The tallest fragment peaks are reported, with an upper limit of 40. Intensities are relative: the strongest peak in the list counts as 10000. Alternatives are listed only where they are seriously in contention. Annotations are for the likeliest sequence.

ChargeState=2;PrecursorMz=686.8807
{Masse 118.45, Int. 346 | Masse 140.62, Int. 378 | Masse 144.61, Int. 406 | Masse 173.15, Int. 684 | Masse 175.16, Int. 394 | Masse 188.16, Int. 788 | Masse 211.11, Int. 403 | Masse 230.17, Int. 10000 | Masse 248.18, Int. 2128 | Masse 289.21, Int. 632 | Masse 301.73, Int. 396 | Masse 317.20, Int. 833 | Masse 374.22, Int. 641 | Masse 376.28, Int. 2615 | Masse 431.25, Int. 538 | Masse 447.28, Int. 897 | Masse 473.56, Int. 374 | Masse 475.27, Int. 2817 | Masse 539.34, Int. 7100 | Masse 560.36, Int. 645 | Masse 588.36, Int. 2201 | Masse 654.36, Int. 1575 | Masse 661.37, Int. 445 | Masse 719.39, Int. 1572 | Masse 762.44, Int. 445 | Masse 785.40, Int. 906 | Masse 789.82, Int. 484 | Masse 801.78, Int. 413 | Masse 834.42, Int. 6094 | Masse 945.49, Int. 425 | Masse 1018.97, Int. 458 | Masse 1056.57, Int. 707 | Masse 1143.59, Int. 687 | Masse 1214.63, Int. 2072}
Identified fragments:
230.17: cleaved tag
289.21: a1
317.20: b1
374.22: b2
376.28: y1
447.28: a3
475.27: b3
539.34: y2
560.36: a4
588.36: b4
654.36: y3
719.39: b5
785.40: y4
834.42: b6
1056.57: y7
Match: (+229.16)-SGTLMDYK(+229.16), probability 0.99
Modifications: a TMT 6/10/11-plex tag on the N-terminus and a TMT 6/10/11-plex tag on K8; Chemical formula: C55[13C]8H103N11[15N]2O18S; Calculated mass: 1371.7474 Da; Error: -0.4 ppm; Cleavages seen: 7 of 7; Organism: Homo sapiens; Precursor neutral mass: 1371.747 Da

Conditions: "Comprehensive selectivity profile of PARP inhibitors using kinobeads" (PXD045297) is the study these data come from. Material from Homo sapiens was analysed. Conditions of this sample: material: lysate mix of HEK293, K-562, HepG2 cells and placenta; method: kinobeads pull-down, TMT labelled. The proteins had been digested by trypsin.